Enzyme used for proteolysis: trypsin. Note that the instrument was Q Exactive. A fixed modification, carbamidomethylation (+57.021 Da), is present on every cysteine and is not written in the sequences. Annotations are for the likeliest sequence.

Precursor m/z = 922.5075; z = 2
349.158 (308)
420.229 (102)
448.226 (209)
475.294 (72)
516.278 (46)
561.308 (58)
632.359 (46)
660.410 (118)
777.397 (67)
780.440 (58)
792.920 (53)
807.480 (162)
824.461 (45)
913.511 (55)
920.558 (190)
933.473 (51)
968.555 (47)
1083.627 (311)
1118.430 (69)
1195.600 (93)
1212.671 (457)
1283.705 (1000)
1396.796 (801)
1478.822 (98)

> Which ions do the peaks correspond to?
y4 475.294
y6 660.410
y7 807.480
y8 920.558
y9 1083.627
y10 1212.671
y11 1283.705
y12 1396.796
b3 349.158
b4 448.226
b5 561.308
b14++ 792.920
y13-NH3 1478.822
a4 420.229
parent-H2O++ 913.511

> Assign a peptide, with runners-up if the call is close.
SFNVLAEYLFGKNTIK
Probability correct: 99%

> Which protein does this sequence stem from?
Heme-binding-like protein At3g10130, chloroplastic (At3g10130, Q9SR77), residues 157 to 172 (not unique: other genes encoding it, 2).

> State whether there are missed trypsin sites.
It contains 1, located after K12.